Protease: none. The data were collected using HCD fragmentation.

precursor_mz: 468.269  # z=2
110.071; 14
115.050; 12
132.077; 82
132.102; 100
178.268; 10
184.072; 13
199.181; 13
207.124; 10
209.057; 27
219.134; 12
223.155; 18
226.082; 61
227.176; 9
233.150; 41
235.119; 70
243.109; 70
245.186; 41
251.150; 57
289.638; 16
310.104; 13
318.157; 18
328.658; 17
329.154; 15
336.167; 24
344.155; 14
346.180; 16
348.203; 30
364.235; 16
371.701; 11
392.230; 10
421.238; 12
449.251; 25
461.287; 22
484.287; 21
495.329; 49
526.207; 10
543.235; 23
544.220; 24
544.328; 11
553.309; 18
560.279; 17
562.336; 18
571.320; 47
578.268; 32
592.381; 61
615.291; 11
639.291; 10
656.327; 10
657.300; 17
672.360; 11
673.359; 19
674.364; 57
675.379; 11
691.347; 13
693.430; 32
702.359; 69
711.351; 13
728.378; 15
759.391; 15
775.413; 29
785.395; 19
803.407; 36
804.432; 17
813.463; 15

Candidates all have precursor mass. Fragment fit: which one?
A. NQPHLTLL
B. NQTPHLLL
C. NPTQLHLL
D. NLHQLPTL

B. The b and y ion matches total 7 for A, 12 for B, 6 for C and 3 for D.

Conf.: 99%
Annotation: 110.071: Imm-H, 132.102: y1, 226.082: b2-NH3, 227.176: y2-H2O, 243.109: b2, 245.186: y2, 289.638: b5++, 318.157: internal TPH-H2O, 336.167: internal TPH, 344.155: b3, 346.180: b6++, 348.203: internal PHL, 364.235: internal HLL, 449.251: internal TPHL, 461.287: internal PHLL, 495.329: y4, 578.268: b5, 592.381: y5, 691.347: b6, 693.430: y6, 804.432: b7